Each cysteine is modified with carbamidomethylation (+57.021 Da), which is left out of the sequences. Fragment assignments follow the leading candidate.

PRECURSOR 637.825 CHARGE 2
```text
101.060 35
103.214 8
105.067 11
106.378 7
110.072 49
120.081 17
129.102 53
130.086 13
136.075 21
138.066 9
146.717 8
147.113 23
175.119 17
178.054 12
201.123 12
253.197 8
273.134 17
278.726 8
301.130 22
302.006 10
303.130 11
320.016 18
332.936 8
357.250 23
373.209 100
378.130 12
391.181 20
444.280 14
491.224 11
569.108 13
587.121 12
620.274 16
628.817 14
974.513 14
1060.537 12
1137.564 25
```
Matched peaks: y(1) +K at 147.113, y(3) +PL at 357.250, y(4) +S at 444.280, y(9) at 974.513, y(10) +Y at 1137.564, b(2) +HY at 301.130, y(1)-H2O at 129.102, y(1)-NH3 at 130.086, a(2) at 273.134, precursor-H2O^2+ at 628.817, Imm-H at 110.072, Imm-Y at 136.075
Rank 1: HYETNVSSPLK, confident, 99%
Modified residues: none; Formula: C56H87N15O19; Monoisotopic mass: 1273.6303 Da; Explained intensity: 42%; Backbone bonds with an ion: 5 of 10; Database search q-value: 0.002; From protein: Serine/threonine-protein kinase BCK1/SLK1/SSP31 (BCK1, Q01389); Position in protein: 404-414; Taxon: Saccharomyces cerevisiae; Order not fixed by the main ion series: E3-S7, P9-L10

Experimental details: Taxonomy: Saccharomyces cerevisiae. FLAG-tagged Xrn1 interactome affinity purified from yeast, separated by SDS-PAGE, in-gel trypsin digestion, LC-MS/MS on Q Exactive. The sample: treatment: anti-FLAG pull-down (bait Xrn1-FLAG); extract: SDS-PAGE in-gel tryptic digest. Proteins were proteolysed with trypsin. Fragmentation: HCD; instrument: Q Exactive.